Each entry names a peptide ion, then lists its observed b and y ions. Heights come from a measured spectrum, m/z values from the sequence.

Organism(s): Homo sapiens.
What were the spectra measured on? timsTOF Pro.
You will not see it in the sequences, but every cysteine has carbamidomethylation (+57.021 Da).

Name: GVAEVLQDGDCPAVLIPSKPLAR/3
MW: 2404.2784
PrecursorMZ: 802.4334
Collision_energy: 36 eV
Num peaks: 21
357.177 81 b4
456.245 59 b5
456.293 58 y4
547.358 34 y10++
569.329 24 b6
631.403 100 y12++
671.420 26 y6
711.419 35 y13++
768.473 70 y7
797.443 83 y15++
812.415 26 b8
854.956 99 y16++
881.557 29 y8
918.985 69 y17++
975.504 11 b19++
975.527 62 y18++
994.641 12 y9
1025.062 32 y19++
1089.583 27 y20++
1144.494 11 b11
1261.799 15 y12

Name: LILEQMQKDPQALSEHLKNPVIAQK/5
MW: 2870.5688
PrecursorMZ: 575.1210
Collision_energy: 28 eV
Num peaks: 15
275.171 14 y2
346.208 100 y3
459.293 14 y4
558.361 12 y5
574.351 14 y10++
655.414 15 y6
682.388 46 y12++
769.457 43 y7
774.449 82 y14++
838.478 31 y15++
887.005 62 y16++
897.552 72 y8
1010.636 94 y9
1072.595 61 y19++
1157.615 12 b20++

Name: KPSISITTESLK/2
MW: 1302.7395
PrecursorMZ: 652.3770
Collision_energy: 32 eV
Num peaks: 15
313.187 34 b3
347.229 100 y3
426.271 28 b4
577.319 87 y5
626.387 34 b6
678.367 71 y6
791.451 65 y7
828.483 13 b8
878.483 57 y8
957.525 13 b9
991.567 84 y9
1044.557 62 b10
1078.599 32 y10
1157.641 15 b11
1175.652 69 y11

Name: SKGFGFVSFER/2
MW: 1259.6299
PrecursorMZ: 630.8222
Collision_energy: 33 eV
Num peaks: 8
538.262 100 y4
624.314 79 b6
637.330 68 y5
723.382 16 b7
784.399 76 y6
841.420 44 y7
988.489 78 y8
1045.510 92 y9

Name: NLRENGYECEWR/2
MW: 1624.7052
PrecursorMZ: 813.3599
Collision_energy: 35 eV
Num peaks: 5
361.198 100 y2
650.271 31 y4
847.406 42 b7
976.448 36 b8
1265.521 36 b10

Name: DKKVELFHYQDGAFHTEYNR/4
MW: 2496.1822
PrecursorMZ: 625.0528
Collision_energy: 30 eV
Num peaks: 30
372.224 24 b3
410.191 67 y6++
452.225 36 y3
471.293 52 b4
483.725 44 y7++
499.277 100 b8++
519.244 58 y8++
547.754 62 y9++
581.268 32 y4
600.335 43 b5
605.268 38 y10++
669.297 49 y11++
682.315 48 y5
702.351 47 b11++
713.419 8 b6
730.862 25 b12++
750.829 9 y12++
766.381 38 b13++
819.358 42 y13++
819.374 33 y6
839.915 54 b14++
860.488 21 b7
892.892 47 y14++
949.434 49 y15++
966.443 30 y7
997.547 29 b8
1063.490 22 y17++
1209.528 28 y10
1337.587 9 y11
1500.650 21 y12

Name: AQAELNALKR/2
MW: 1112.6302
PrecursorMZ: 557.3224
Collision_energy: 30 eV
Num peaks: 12
271.140 19 b3
303.214 52 y2
400.183 28 b4
416.298 15 y3
487.335 41 y4
513.267 34 b5
601.378 44 y5
698.347 21 b7
714.462 56 y6
843.505 52 y7
914.542 100 y8
1042.600 11 y9

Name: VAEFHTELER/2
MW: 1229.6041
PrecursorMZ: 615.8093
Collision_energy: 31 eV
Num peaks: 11
300.155 13 b3
447.224 47 b4
546.288 55 y4
584.283 40 b5
647.336 40 y5
685.330 85 b6
784.395 100 y6
814.373 60 b7
927.457 31 b8
931.463 43 y7
1060.506 22 y8